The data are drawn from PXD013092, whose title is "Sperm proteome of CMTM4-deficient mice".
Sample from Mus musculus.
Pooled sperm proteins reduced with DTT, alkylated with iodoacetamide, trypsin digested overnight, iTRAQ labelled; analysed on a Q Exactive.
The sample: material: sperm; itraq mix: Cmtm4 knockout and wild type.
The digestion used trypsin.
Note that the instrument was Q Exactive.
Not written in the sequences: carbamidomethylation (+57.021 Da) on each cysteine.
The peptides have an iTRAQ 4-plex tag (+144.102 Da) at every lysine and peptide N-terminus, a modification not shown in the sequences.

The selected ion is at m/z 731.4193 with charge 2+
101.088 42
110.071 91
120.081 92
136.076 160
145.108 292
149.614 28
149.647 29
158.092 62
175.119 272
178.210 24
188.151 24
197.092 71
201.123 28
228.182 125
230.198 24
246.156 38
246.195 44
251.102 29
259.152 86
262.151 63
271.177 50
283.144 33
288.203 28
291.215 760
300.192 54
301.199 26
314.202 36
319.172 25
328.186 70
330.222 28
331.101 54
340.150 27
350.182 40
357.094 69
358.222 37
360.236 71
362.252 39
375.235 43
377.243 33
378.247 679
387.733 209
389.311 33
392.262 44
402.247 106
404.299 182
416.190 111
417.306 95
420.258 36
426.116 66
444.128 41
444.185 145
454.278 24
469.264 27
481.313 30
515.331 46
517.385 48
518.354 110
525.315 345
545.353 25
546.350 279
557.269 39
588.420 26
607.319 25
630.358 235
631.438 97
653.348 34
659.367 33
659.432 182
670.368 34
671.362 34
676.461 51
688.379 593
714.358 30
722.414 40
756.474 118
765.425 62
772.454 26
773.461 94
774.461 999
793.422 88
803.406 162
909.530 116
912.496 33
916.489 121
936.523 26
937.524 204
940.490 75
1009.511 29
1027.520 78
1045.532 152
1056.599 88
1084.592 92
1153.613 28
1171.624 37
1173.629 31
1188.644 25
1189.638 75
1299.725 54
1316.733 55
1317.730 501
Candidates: {"KELDYFSK": "99%"}
Modifications: only the fixed ones; Monoisotopic mass: 1460.8241 Da; Bonds covered: 7 of 7; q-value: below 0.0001; Protein match: Phosphoglycerate kinase 2 (Pgk2, P09041); Residues: 192-199; Order not shown by the fragments: none
Fragment matches: y1 at 291.22, y2 at 378.25, y3 at 525.32, y4 at 688.38, y5 at 803.41, y6 at 916.49, y7 at 1045.53, b1 at 417.31, b2 at 546.35, b3 at 659.43, b4 at 774.46, b4++ at 387.73, b5 at 937.52, b5++ at 469.26, b6 at 1084.59, b7 at 1171.62, y2-H2O at 360.24, y4-H2O at 670.37, y7-H2O at 1027.52, b7-H2O at 1153.61, a1 at 389.31, a2 at 518.35, a3 at 631.44, a5 at 909.53, a6 at 1056.60, prec-H2O++ at 722.41, F immonium at 120.08, Y immonium at 136.08, tag ion at 145.11